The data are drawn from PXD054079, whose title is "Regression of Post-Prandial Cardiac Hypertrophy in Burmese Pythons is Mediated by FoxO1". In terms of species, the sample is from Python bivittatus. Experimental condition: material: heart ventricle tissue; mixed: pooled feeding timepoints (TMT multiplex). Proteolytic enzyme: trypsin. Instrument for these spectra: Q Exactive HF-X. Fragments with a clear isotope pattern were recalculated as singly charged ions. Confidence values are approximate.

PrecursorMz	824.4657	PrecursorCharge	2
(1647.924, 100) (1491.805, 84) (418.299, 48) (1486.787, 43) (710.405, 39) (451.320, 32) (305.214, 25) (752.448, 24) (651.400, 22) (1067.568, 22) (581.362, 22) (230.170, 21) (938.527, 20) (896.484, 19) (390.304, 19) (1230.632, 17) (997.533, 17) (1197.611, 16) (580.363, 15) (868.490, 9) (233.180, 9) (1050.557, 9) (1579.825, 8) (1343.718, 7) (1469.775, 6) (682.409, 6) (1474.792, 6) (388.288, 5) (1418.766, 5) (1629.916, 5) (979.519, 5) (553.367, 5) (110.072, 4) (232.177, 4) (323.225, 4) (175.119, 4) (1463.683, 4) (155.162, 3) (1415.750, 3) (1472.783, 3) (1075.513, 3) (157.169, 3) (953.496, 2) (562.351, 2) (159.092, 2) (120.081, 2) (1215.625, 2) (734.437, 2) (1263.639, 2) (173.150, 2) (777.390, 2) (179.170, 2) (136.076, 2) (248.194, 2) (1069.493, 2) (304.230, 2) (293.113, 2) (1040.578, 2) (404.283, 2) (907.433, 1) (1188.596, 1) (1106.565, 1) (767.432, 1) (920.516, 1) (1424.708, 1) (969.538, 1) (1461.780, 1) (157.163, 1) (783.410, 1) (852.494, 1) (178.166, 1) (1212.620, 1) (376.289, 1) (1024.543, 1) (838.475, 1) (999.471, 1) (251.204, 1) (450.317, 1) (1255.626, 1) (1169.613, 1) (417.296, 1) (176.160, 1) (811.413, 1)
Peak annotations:
451.32 y1 +K(tmtpro)
580.36 y2 +E
651.40 y3 +A
752.45 y4 +T
938.53 y5 +W
1067.57 y6 +E
1230.63 y7 +Y
418.30 b1 +(tmtpro)-L
581.36 b2 +Y
710.41 b3 +E
896.48 b4 +W
997.53 b5 +T
1197.61 b7 +AE
562.35 y2-H2O
734.44 y4-H2O
920.52 y5-H2O
1212.62 y7-H2O
979.52 b5-H2O
1050.56 b6-H2O
390.30 a1
553.37 a2
682.41 a3
868.49 a4
969.54 a5
1169.61 a7
1647.92 precursor
293.11 YE internal
136.08 immonium Y
159.09 immonium W
305.21 tag ion
Sequence: (tmtpro)-LYEWTAEK(tmtpro) (99%)
Mods: a TMTpro tag on the N-terminus and a TMTpro tag on K8; Chemical formula: C65[13C]14H120N12[15N]4O21; Theoretical neutral mass: 1646.9165 Da; Share of listed intensity explained: 64%; Bonds covered: 7 of 7; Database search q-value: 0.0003; Organism: Python bivittatus; Precursor neutral mass: 1646.917 Da